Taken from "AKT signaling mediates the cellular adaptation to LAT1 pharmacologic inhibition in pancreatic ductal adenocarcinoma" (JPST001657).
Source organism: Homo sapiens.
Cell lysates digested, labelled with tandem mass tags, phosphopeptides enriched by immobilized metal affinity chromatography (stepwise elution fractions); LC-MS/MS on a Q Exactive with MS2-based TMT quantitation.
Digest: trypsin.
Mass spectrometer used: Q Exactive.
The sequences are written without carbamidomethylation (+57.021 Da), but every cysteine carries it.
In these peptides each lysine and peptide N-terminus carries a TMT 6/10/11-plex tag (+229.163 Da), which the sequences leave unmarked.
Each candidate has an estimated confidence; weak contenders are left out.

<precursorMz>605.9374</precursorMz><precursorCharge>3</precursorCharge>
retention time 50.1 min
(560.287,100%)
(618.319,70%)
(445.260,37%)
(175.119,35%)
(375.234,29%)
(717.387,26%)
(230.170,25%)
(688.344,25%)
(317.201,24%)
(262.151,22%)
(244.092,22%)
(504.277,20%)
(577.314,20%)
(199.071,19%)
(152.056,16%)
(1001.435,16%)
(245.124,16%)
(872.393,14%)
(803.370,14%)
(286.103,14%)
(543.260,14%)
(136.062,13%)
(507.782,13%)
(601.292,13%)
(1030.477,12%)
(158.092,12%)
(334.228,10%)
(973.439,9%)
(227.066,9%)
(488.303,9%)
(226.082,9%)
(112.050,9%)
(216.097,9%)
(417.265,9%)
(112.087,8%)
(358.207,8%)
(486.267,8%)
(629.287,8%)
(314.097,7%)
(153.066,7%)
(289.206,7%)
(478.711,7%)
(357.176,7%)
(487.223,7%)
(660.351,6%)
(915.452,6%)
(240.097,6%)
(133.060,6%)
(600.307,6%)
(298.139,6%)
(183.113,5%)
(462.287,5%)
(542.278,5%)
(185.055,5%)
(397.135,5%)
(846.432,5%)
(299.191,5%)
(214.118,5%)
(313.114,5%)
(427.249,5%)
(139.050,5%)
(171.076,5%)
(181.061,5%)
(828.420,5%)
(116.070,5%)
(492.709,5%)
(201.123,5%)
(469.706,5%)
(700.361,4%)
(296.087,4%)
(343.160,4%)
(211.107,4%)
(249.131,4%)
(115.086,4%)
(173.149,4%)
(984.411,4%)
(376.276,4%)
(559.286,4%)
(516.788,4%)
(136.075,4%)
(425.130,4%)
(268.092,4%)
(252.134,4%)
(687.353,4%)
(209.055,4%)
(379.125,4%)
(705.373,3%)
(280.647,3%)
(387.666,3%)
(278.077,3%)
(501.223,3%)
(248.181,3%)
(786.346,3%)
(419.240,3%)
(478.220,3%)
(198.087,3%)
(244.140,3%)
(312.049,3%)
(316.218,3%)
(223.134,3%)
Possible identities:
#1 SQDQDS[Phospho]EVNELSR (confidence 99%)
Formula: C66[13C]4H116N20[15N]O33P | Explained intensity: 65% | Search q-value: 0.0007 | Source protein: Zinc finger CCCH domain-containing protein 18 (ZC3H18, Q86VM9) | Residues: 78-90 | Order not fixed by the main ion series: none
Interpreted peaks: 112.087 (immonium R-NH3); 158.092 (y1-NH3); 175.119 (y1); 183.113 (internal-LS-H2O); 201.123 (internal-LS); 214.118 (internal-VN); 216.097 (internal-QD-CO); 230.170 (whole tag); 244.092 (internal-QD); 244.140 (y2-H2O); 245.124 (y2-NH3); 262.151 (y2); 289.206 (a1); 317.201 (b1); 343.160 (internal-EVN); 357.176 (internal-NEL); 358.207 (y3-NH3); 375.234 (y3); 417.265 (a2); 427.249 (b2-H2O); 445.260 (b2); 486.267 (y4-H2O); 504.277 (y4); 542.278 (b3-H2O); 543.260 (b3-NH3); 560.287 (b3); 600.307 (y5-H2O); 601.292 (y5-NH3); 618.319 (y5); 660.351 (a4); 688.344 (b4); 700.361 (y6-NH3); 717.387 (y6); 786.346 (b5-NH3); 803.370 (b5); 828.420 (y7-H2O); 846.432 (y7); 872.393 (b6-H3PO4); 915.452 (y8-H3PO4); 1001.435 (b7-H3PO4); 1030.477 (y9-H3PO4)